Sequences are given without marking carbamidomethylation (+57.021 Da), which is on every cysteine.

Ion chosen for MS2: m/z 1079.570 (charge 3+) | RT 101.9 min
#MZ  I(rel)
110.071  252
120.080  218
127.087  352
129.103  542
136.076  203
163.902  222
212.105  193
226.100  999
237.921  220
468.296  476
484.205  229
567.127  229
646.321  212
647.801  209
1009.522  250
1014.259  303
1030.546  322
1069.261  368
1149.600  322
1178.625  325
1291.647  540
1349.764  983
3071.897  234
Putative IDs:
  RTEPNFTLAFNPQEELPLLQEMGLPVPR (tentative, 60%)
  other (tentative, 40%)
Precursor neutral mass: 3235.688 Da
Labelled peaks:
| m/z | ion |
|---|---|
| 120.080 | imm F |
| 468.296 | y4 |
| 484.205 | internal-PQEE |
| 646.321 | b11^2 |
| 1009.522 | y9-17 |
| 1030.546 | b9 |
| 1291.647 | b11 |
| 1349.764 | y12 |

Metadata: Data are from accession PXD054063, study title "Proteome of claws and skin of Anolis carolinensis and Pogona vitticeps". Species in the dataset: Anolis carolinensis and Pogona vitticeps. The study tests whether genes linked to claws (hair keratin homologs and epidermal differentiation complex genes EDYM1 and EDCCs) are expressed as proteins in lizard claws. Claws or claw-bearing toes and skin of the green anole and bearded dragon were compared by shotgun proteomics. Sample details: material: back skin. enzyme=trypsin. MS2 spectra: HCD, acquired on Orbitrap Exploris 480.